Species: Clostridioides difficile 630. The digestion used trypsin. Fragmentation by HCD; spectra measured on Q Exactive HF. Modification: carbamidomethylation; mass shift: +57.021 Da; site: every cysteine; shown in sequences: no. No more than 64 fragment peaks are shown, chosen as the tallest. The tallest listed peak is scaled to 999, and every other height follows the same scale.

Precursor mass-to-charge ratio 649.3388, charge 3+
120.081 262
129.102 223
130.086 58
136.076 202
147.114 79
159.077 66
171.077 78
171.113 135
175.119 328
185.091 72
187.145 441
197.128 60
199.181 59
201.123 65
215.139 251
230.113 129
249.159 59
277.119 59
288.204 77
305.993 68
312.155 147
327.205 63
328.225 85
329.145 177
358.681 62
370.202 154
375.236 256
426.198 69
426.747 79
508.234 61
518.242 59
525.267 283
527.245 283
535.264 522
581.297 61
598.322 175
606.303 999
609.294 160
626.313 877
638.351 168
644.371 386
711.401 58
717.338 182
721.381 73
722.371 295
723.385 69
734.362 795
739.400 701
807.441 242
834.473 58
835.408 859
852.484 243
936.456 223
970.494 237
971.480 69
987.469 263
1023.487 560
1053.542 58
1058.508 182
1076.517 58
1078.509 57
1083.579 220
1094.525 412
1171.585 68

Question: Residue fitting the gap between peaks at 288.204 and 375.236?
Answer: Taking the difference yields 87.032, in agreement with serine (S), residue mass 87.032.

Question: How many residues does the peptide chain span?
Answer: The peptide is 18 residues long.

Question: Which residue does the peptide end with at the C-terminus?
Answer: The residue is arginine (R).

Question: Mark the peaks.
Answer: {"y1 +R": 175.119, "y2 +L": 288.204, "y3 +S": 375.236, "y4 +C": 535.264, "y5 +A": 606.303, "y6 +Q": 734.362, "y7 +T": 835.408, "y8 +T": 936.456, "y9 +S": 1023.487, "y10 +A": 1094.525, "b5": 527.245, "b6 +V": 626.313, "b7 +L": 739.400, "b8 +I": 852.484, "y4-NH3": 518.242, "y6-NH3": 717.338, "y6-H2O++": 358.681, "y10-H2O": 1076.517, "b6-NH3": 609.294, "b7-H2O": 721.381, "b7-NH3": 722.371, "b8-H2O": 834.473, "a2": 171.113, "a6": 598.322, "a7": 711.401, "int AS": 159.077, "int PV": 197.128, "int SL": 201.123, "int TQ": 230.113, "int PVD": 312.155, "int NVL": 327.205, "int VDN": 329.145, "int PVDN": 426.198, "int PVDNV": 525.267, "int PVDNVL": 638.351}

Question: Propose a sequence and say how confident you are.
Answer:
- TPVDNVLIASTTQACSLR	99%

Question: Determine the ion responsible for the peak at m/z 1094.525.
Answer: m/z 1094.525 represents y10, namely the last 10 residues (ASTTQACSLR), charge 1+.